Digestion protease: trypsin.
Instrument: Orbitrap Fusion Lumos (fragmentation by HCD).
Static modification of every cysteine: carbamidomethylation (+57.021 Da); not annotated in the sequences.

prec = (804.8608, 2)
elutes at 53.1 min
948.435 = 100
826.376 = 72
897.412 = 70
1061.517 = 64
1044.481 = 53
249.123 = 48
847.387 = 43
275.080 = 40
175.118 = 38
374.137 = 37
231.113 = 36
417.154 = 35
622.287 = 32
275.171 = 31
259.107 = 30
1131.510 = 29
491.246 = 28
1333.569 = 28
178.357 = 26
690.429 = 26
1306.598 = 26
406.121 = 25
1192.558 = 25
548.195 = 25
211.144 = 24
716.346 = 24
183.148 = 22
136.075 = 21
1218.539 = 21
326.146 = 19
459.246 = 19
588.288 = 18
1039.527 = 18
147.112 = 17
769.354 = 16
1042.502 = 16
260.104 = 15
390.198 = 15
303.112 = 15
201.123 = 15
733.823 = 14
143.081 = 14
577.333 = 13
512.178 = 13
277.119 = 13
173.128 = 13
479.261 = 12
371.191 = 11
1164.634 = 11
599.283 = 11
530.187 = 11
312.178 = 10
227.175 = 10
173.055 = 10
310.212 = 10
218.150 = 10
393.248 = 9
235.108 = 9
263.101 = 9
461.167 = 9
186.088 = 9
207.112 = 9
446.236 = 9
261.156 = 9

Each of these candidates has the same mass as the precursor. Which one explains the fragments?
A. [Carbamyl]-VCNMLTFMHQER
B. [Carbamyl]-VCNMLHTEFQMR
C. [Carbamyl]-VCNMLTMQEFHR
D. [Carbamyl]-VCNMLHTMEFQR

C, namely [Carbamyl]-VCNMLTMQEFHR.

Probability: 85%
Annotation:
143.081 → b1
175.118 → y1
303.112 → b2
312.178 → y2
406.121 → int(CNM)
417.154 → b3
459.246 → y3
530.187 → b4-H2O
548.195 → b4
588.288 → y4
716.346 → y5
733.823 → y11^2
847.387 → y6
948.435 → y7
1061.517 → y8
1192.558 → y9
1306.598 → y10